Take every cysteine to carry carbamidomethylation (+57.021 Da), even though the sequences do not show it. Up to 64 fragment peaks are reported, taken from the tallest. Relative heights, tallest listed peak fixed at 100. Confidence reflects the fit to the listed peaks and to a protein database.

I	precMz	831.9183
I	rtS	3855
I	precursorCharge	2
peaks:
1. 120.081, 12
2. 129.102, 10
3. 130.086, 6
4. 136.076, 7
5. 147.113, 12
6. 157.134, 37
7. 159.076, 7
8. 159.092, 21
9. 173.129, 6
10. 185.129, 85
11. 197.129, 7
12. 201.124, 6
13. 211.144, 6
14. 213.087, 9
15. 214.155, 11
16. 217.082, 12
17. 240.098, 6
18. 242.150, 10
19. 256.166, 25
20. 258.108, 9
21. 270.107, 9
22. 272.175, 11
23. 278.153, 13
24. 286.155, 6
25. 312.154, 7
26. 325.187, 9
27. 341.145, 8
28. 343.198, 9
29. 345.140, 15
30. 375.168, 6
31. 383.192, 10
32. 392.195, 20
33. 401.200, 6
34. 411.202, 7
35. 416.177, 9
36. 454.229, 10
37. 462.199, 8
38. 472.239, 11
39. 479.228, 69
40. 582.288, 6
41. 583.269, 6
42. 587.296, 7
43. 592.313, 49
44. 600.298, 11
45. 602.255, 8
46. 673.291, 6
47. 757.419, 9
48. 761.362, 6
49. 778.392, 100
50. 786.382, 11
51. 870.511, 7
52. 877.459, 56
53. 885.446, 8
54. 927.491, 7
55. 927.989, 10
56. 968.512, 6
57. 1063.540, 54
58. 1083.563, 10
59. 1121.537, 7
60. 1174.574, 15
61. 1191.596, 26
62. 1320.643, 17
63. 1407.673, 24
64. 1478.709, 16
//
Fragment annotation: 147.113 is y(1) +K, 278.153 is y(2) +M, 392.195 is y(3) +N, 479.228 is y(4) +S, 592.313 is y(5) +L, 778.392 is y(6) +W, 877.459 is y(7) +V, 1063.540 is y(8) +W, 1191.596 is y(9) +Q, 1320.643 is y(10) +E, 1407.673 is y(11) +S, 1478.709 is y(12) +A, 185.129 is b(2) +LA, 256.166 is b(3) +A, 343.198 is b(4) +S, 472.239 is b(5) +E, 600.298 is b(6) +Q, 786.382 is b(7) +W, 885.446 is b(8) +V, 129.102 is y(1)-H2O, 130.086 is y(1)-NH3, 375.168 is y(3)-NH3, 462.199 is y(4)-NH3, 761.362 is y(6)-NH3, 1174.574 is y(9)-NH3, 587.296 is y(9)-H2O++, 325.187 is b(4)-H2O, 454.229 is b(5)-H2O, 582.288 is b(6)-H2O, 583.269 is b(6)-NH3, 157.134 is a(2), 159.076 is int AS, 173.129 is int LS-CO, 201.124 is int LS, 217.082 is int SE, 240.098 is int EQ-H2O, 258.108 is int EQ, 286.155 is int WV, 345.140 is int SEQ, 416.177 is int ASEQ, 159.092 is W immonium
Best match: LAASEQWVWLSNMK - secure
PTMs: none
Elemental formula: C76H115N19O21S
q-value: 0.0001
Species: Psylliodes chrysocephalus
Order not fixed by the main ion series: L1-A2

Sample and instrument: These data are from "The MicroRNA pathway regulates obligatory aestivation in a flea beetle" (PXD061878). The material is from Psylliodes chrysocephalus. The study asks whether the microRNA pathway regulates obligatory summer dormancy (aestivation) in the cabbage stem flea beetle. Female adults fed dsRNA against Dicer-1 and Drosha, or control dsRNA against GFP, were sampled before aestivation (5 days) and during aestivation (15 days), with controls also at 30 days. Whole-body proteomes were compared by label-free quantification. The sample was digested using trypsin. Fragmentation was carried out by HCD, with Q Exactive as the instrument.